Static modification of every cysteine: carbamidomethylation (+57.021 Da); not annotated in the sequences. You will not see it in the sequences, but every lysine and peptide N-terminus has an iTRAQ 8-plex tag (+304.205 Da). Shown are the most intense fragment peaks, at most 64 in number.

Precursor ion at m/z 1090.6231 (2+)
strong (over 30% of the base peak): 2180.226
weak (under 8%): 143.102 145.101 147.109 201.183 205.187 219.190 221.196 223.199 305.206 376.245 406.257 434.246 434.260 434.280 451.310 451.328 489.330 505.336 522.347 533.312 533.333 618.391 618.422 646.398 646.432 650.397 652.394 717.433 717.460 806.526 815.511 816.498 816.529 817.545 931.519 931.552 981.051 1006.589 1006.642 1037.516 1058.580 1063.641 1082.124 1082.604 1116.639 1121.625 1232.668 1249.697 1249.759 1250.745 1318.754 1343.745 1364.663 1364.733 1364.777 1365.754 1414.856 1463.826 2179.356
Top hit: EVIAVN[Deamidated]QDSLGVQAK
Certainty: high, 98%
PTMs: deamidation on N6; Molecular formula: C81[13C]14H162N24[15N]2O31; Calculated monoisotopic mass: 2179.2310 Da; Intensity explained: 66%; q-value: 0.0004; Observed mass: 2179.232 Da
Peak assignments: y1 (451.310) | y2 (522.347) | y3 (650.397) | y7 (1006.589) | y8 (1121.625) | y9 (1249.697) | y10 (1364.733) | y11 (1463.826) | b1 (434.260) | b2 (533.333) | b3 (646.398) | b4 (717.433) | b5 (816.498) | b6 (931.552) | y1-NH3 (434.280) | y9-NH3 (1232.668) | a1 (406.257) | a2 (505.336) | a3 (618.422) | p-NH3^2 (1082.124) | p (2180.226)

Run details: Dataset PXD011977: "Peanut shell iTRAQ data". Sample source (organism): Arachis hypogaea. Sample details: run type: fraction series; material: shell; extract: high-pH reversed-phase peptide fraction; itraq channels: mixed treatment conditions. Protein cleavage by trypsin. MS used: TripleTOF 5600.